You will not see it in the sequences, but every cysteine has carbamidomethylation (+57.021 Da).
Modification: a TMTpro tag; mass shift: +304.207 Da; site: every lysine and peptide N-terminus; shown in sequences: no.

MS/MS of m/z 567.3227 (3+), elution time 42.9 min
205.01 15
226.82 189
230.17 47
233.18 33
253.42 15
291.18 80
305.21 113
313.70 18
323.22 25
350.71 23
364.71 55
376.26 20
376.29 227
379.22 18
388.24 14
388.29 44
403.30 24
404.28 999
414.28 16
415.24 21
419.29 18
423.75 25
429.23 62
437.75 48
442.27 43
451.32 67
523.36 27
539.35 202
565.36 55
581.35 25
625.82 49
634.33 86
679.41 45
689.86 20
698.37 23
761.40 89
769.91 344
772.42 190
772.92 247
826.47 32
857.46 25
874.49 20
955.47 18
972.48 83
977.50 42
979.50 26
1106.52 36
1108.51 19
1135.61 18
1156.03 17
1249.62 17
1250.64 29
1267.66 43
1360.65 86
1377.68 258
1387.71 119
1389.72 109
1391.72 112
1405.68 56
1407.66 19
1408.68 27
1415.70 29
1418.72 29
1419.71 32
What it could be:
#1 HRFEFNNK [0.90]
PTMs: only the fixed ones; Precursor error: +0.7 ppm; Explained intensity: 14%; Backbone bonds with an ion: 5 of 7; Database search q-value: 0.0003; Protein match: CTP synthase (pyrG, Q6MPP0); Organism: Bdellovibrio bacteriovorus; Measured neutral mass: 1698.946 Da; Stretches of unproven order: R2-E4
Fragment matches: 291.18 b2-NH3++ | 305.21 tag ion | 364.71 b3-NH3++ | 414.28 a1 | 429.23 b4-NH3++ | 437.75 b4++ | 442.27 b1 | 451.32 y1 | 565.36 y2 | 581.35 b2-NH3 | 679.41 y3 | 826.47 y4 | 857.46 b4-NH3 | 874.49 b4

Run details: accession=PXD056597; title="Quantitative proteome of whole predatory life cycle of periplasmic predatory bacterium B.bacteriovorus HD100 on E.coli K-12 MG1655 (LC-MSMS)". Sample origin: Bdellovibrio bacteriovorus HD100. Experimental condition: strain: HD100 and K-12 MG1655; material: cell pellet; genotype: wild type; medium: Ca/HEPES buffer. Protease for the digest: trypsin. Instrument used: Orbitrap Fusion Lumos.